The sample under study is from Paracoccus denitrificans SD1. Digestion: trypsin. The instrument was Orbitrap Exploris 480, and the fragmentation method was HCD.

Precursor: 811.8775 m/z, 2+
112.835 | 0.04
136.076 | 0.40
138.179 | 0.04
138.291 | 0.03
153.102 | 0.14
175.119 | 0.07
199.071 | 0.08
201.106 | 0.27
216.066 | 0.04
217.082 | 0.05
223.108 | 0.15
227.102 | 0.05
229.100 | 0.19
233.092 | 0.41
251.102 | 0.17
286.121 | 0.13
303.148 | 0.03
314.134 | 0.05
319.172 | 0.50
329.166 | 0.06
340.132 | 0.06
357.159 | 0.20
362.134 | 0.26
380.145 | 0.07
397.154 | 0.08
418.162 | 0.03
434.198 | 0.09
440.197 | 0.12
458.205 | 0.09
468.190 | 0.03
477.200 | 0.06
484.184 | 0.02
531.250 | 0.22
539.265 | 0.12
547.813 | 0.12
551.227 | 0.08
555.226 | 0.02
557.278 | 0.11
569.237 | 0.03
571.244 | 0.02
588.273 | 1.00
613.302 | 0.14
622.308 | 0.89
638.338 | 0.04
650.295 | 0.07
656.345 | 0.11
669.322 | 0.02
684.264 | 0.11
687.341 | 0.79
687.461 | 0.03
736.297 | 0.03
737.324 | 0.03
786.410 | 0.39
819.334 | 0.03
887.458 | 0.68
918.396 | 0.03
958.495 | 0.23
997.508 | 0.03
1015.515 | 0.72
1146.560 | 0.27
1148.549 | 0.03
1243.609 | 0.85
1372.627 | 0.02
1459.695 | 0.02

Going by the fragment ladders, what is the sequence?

Neutral mass 1621.740 Da (precursor m/z 811.8775, 2+).

y ladder, starting at 19.018 for water plus a proton, read from the C-terminus:
y1 175.119: +156.101 = R
y3 319.172: +144.053 = a gap that may be G + S (this step gives no order)
y4 434.198: +115.026 = D
y5 531.250: +97.052 = P
y6 588.273: +57.023 = G
y7 687.341: +99.068 = V
y8 786.410: +99.069 = V
y9 887.458: +101.048 = T
y10 958.495: +71.037 = A
y11 1015.515: +57.020 = G
y12 1146.560: +131.045 = M
y13 1243.609: +97.049 = P
y15 1459.695: +216.086 = a gap that may be C + L/I, or D + T, or E + S (this step gives no order)
Gap between the last y ion and the whole peptide (MH+): 163.05 = Y

Beginning at a proton (1.007), read the b ions from the N-terminus:
b2 251.102: +250.095 = a gap that may be C + F, or S + Y (this step gives no order)
b3 380.145: +129.043 = E
b4 477.200: +97.055 = P
b? 736.297: +259.097 = a gap that may be C + R, or M + Q (this step gives no order)

Across the two ladders, b 251.102 to the complement of y 1459.695: 87.04 = S

Together the steps give YSEPMGATVVGPD[144.053]R, with each open stretch written as its mass.

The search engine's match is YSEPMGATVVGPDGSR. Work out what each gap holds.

- GS: calculated 144.053, observed 144.053
The peptide's calculated mass is 1621.741 Da.

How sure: very high
Annotated peaks:
ion	m/z
y6	588.273
y13^2+	622.308
y13	1243.609
y7	687.341
y11	1015.515
y9	887.458
y3	319.172
b2-H2O	233.092
imm Y	136.076
y8	786.410
y12	1146.560
int(PM-CO)	201.106
b3-H2O	362.134
y10	958.495
y5	531.250
int(PMGA)	357.159
int(PM)	229.100
b2	251.102
a2	223.108
y13-H2O^2+	613.302
int(PMG)	286.121
int(PMGATV)	557.278
y4	434.198
int(PMGAT)	458.205
int(SE-H2O)	199.071
b3	380.145
y1	175.119
b4	477.200
int(SE)	217.082
int(EP)	227.102
int(SEP)	314.134
b9-H2O	918.396
y11-H2O	997.508
b8-H2O	819.334
b7	736.297
y6-NH3	571.244
y15	1459.695